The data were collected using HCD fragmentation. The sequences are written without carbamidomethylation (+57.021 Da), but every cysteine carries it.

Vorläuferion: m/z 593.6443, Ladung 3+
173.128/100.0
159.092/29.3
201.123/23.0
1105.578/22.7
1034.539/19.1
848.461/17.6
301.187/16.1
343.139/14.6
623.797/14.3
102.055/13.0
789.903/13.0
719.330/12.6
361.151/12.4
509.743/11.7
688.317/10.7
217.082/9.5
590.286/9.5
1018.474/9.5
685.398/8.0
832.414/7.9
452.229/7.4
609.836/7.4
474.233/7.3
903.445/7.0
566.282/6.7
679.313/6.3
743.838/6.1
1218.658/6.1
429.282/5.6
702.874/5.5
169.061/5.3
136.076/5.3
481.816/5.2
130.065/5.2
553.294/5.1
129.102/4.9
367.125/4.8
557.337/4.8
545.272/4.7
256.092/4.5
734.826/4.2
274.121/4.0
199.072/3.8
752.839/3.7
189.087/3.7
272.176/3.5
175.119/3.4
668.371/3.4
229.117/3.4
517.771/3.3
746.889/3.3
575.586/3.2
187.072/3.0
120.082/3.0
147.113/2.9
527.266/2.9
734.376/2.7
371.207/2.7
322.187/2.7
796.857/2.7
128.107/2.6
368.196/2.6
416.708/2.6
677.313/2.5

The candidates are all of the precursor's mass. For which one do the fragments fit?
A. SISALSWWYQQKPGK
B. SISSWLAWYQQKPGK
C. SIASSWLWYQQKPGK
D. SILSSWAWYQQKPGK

Choice B (SISSWLAWYQQKPGK).

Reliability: secure, 99%
Ions assigned:
ion	m/z
a2+	173.128
immonium W	159.092
b2+	201.123
y9+	1105.578
y8+	1034.539
y7+	848.461
y3+	301.187
int SSW-H2O	343.139
y13++	789.903
int SSW	361.151
y6+	685.398
y10++	609.836
int ISSW	474.233
y10+	1218.658
y4+	429.282
y11++	702.874
immonium Y	136.076
y9++	553.294
y1-H2O+	129.102
y5+	557.337
int SW	274.121
y6-NH3+	668.371
y8++	517.771
y1+	147.113
int WLA	371.207